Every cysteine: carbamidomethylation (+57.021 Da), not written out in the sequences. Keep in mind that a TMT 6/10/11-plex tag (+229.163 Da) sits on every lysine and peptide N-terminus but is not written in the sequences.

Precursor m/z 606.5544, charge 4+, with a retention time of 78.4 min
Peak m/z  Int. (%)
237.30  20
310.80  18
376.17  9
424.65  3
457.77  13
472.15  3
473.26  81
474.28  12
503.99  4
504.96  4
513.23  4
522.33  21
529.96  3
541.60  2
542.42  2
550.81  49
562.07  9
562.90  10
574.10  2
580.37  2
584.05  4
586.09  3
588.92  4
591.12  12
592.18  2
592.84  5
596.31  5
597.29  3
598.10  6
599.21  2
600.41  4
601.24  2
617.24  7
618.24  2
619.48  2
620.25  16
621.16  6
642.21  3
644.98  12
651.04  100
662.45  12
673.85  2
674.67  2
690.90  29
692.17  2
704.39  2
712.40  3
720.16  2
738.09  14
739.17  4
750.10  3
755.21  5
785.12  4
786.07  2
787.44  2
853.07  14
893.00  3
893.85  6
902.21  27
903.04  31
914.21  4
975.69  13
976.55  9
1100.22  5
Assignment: WNSPAEEGLSDCEVFPK
Confidence in the match: 99%
Chemical formula: C102[13C]8H165N23[15N]2O34S; Mass error: +0.2 ppm; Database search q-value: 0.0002; Protein: Heat shock 70 kDa protein 4 (Hspa4, Q61316); Residues: 406-422; Taxon: Mus musculus
Annotated peaks: 237.30 (y2++), 310.80 (y3++), 376.17 (y1+), 457.77 (b6++), 473.26 (y2+), 474.28 (y2+ isotope), 513.23 (b2-NH3+), 522.33 (b7++), 550.81 (b8++), 562.07 (y7++), 617.24 (b3+), 618.24 (b3+ isotope), 620.25 (y3+), 621.16 (y3+ isotope), 651.04 (b10++), 662.45 (y9++), 690.90 (y10++), 755.21 (y11++), 853.07 (b13++), 902.21 (b14++), 975.69 (b15++)

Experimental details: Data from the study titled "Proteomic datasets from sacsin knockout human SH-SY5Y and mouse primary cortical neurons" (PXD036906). Material from Mus musculus was analysed. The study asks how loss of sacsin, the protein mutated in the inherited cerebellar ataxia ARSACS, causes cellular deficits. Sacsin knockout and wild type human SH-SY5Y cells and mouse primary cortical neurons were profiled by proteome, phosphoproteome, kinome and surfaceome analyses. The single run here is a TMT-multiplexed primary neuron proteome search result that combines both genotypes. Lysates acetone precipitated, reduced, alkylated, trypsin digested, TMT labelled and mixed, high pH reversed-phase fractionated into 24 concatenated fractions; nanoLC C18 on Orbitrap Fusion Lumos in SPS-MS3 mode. The proteins had been digested by trypsin. The fragmentation method was CID. Fragment masses are of low resolution, good to about 0.5 m/z.